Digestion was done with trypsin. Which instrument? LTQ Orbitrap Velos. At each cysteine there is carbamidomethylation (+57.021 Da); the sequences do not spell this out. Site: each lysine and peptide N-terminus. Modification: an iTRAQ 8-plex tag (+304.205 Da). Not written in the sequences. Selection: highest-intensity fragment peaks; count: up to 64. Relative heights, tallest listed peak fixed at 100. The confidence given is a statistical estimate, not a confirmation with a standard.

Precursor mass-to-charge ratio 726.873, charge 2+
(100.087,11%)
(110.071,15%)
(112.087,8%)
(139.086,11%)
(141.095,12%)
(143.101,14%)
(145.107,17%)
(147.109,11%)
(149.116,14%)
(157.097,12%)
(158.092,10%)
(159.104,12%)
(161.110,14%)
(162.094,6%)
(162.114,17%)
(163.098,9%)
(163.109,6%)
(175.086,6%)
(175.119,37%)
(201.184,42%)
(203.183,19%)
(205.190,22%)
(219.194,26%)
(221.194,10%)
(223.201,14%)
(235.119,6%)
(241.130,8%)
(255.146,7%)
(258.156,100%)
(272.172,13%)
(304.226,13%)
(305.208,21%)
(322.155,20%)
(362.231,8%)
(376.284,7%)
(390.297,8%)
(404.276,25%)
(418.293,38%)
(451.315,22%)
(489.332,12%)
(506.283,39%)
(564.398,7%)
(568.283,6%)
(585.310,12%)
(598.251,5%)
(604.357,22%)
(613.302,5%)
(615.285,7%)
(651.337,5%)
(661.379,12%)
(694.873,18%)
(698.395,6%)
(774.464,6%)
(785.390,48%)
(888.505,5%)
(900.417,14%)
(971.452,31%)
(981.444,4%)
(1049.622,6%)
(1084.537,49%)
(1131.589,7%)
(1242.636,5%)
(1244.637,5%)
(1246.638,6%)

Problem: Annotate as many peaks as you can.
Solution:
y1+ +R: 175.119
y2+ +M(ox): 322.155
b1+ +L: 418.293
b2+ +A: 489.332
b3+ +D: 604.357
b4+ +G: 661.379
b5+ +L: 774.464
b6+ +N: 888.505
b9+ +GAD: 1131.589
y1-NH3+: 158.092
y2-CH4SO+: 258.156
y6-CH4SO+: 615.285
y8-CH4SO+: 785.390
y9-CH4SO+: 900.417
y10-CH4SO+: 971.452
a1+: 390.297
precursor-CH4SO++: 694.873
Imm-R-NH3: 112.087

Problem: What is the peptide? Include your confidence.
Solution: LADGLNGADM(ox)R (confidence 99%)